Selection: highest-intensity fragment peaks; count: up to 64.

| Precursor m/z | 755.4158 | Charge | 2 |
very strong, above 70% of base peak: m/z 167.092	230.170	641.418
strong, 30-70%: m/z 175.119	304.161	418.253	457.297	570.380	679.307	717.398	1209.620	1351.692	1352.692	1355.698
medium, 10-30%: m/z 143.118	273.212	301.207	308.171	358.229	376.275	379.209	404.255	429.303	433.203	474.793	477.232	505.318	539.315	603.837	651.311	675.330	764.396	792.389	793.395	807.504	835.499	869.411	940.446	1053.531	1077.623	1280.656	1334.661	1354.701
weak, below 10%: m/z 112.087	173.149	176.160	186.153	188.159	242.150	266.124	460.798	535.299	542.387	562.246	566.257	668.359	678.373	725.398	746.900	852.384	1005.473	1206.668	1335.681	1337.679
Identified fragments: 112.087 immonium R-NH3, 175.119 y1, 230.170 whole tag, 266.124 internal AH[+57.0215], 273.212 a1, 301.207 b1, 304.161 y2, 308.171 internal H[+57.0215]L, 358.229 b2, 379.209 internal LAH[+57.0215], 418.253 b6 2+, 429.303 a3, 433.203 y3, 457.297 b3, 474.793 b7 2+, 539.315 b8 2+, 542.387 a4, 562.246 y4, 566.257 internal H[+57.0215]LEE, 570.380 b4, 603.837 b9 2+, 641.418 b5, 668.359 b10 2+, 675.330 y5, 746.900 parent-NH3 2+, 807.504 a6, 835.499 b6, 852.384 y6-NH3, 869.411 y6, 940.446 y7, 1053.531 y8, 1077.623 b8, 1206.668 b9, 1209.620 y10
First choice: [+229.1629]-AGVLAH[+57.0215]LEEER
Confidence: 90%
Error: +1.4 ppm; Matched intensity: 56%; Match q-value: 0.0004; Neutral mass: 1508.817 Da; Order not fixed by the main ion series: none

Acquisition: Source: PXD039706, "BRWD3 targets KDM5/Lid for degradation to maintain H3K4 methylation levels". Species sampled: Drosophila melanogaster. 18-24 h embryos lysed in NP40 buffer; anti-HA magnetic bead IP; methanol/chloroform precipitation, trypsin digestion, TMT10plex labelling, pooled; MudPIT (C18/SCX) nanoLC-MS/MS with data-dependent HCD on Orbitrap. The digest was prepared with trypsin. Measured on Orbitrap Fusion (HCD).